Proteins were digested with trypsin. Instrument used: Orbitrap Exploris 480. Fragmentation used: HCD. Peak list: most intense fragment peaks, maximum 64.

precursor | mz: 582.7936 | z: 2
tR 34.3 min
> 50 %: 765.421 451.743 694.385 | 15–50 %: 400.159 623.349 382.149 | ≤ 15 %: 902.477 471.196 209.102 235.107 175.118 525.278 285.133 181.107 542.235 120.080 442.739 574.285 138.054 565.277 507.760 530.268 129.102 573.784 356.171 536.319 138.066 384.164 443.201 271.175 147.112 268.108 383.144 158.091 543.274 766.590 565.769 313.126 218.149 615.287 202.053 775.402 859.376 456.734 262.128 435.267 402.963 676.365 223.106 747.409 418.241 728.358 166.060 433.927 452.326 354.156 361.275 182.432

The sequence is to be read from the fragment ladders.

A neutral mass of 1163.573 Da follows from the precursor at m/z 582.7936 with charge 2+.

From the C-terminus, the y series, with water plus one proton (19.018) as its origin:
y1 175.118: +156.100 = R
y3 435.267: +260.149 = possibly F + L/I
y4 536.319: +101.052 = T
y5 623.349: +87.030 = S
y6 694.385: +71.036 = A
y7 765.421: +71.036 = A
y8 902.477: +137.056 = H
MH+ minus the last y ion: 262.10 = possibly D + F

b-ion series, N-terminus onward, starting at 1.007 (a proton):
b? 400.159: +399.152 = a stretch of undetermined residues
b? 471.196: +71.037 = A
b? 542.235: +71.039 = A

What the steps support is {262.10}HAAST{260.149}R; they leave the rest open.

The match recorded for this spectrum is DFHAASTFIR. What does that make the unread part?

262.10 = DF (calculated 262.095)
260.149 = FI (calculated 260.152)
Peptide mass: 1163.572 Da (calculated).

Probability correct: 99%
Fragment ions:
mz,ion
175.118,y1
435.267,y3
536.319,y4
623.349,y5
694.385,y6
765.421,y7
902.477,y8
451.743,y8(2+)
525.278,y9(2+)
400.159,b3
471.196,b4
542.235,b5
158.091,y1-17
271.175,y2-17
418.241,y3-17
747.409,y7-18
442.739,y8-18(2+)
382.149,b3-18
859.376,b8-18
235.107,a2
443.201,a4
573.784,parent-18(2+)
181.107,internal-HA-28
209.102,internal-HA
285.133,internal-FH
356.171,internal-FHA
120.080,imm. F
574.285,parent-18(2+) isotope